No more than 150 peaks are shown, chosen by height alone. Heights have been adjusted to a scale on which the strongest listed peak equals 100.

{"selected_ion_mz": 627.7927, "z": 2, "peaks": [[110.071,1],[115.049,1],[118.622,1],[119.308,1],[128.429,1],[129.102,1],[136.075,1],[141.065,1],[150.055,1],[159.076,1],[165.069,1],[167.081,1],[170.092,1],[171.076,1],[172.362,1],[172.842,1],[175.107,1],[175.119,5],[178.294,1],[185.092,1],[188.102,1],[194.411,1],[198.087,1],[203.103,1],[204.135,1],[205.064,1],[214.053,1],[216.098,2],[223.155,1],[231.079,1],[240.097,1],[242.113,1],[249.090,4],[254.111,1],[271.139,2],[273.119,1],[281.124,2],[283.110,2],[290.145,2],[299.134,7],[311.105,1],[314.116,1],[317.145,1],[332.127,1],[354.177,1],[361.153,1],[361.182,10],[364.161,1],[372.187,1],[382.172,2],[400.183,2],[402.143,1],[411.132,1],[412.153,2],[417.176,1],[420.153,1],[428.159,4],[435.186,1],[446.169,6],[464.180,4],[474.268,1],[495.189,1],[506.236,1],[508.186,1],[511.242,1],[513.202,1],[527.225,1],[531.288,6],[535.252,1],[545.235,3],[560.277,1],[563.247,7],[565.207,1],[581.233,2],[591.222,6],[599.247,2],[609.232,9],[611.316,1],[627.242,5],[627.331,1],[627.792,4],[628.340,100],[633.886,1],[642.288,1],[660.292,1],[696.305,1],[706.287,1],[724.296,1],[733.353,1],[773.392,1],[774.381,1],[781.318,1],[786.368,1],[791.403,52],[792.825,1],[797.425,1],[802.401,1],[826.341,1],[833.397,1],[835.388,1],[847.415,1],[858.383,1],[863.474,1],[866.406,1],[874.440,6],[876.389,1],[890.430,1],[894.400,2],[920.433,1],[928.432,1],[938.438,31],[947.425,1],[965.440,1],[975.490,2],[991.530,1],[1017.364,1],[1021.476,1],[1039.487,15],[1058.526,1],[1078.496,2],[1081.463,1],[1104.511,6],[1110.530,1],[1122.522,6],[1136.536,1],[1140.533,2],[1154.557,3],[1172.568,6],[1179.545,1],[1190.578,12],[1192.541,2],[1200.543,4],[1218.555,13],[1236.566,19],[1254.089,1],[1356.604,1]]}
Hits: {"GGTTM(+15.99)YPGIADR": "low", "GGTTM(+15.99)YPGLADR": "low"}
Leucine and isoleucine cannot be told apart here.
Peak labels, taking the likeliest candidate:
175.12	y1
290.15	y2
361.18	y3
474.27	y4
531.29	y5
791.40	y7
938.44	y8
1039.49	y9
1140.53	y10
115.05	b2
216.10	b3
317.15	b4
464.18	b5
724.30	b7
781.32	b8
894.40	b9
965.44	b10
273.12	y2-NH3
611.32	y6-NH3
773.39	y7-H2O
774.38	y7-NH3
874.44	y8-CH4SO
920.43	y8-H2O
975.49	y9-CH4SO
1021.48	y9-H2O
511.24	y9-H2O++
1122.52	y10-H2O
1179.55	y11-H2O
198.09	b3-H2O
299.13	b4-H2O
400.18	b5-CH4SO
446.17	b5-H2O
563.25	b6-CH4SO
609.23	b6-H2O
706.29	b7-H2O
876.39	b9-H2O
947.43	b10-H2O
188.10	a3
696.31	a7
866.41	a9
627.79	precursor++
141.07	int. GT-H2O
159.08	int. GT
175.11	int. TT-CO
185.09	int. TT-H2O
203.10	int. TT
231.08	int. TM(+15.99)-H2O
249.09	int. TM(+15.99)
283.11	int. M(+15.99)Y-CO
311.11	int. M(+15.99)Y
412.15	int. TM(+15.99)Y
513.20	int. TTM(+15.99)Y
136.08	imm(Y)

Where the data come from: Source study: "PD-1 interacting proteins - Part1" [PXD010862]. organism=Mus musculus. Cleavage enzyme: trypsin. Run on Orbitrap Fusion Lumos. Processing: isotope clusters collapsed and converted to charge 1; other peaks left as measured.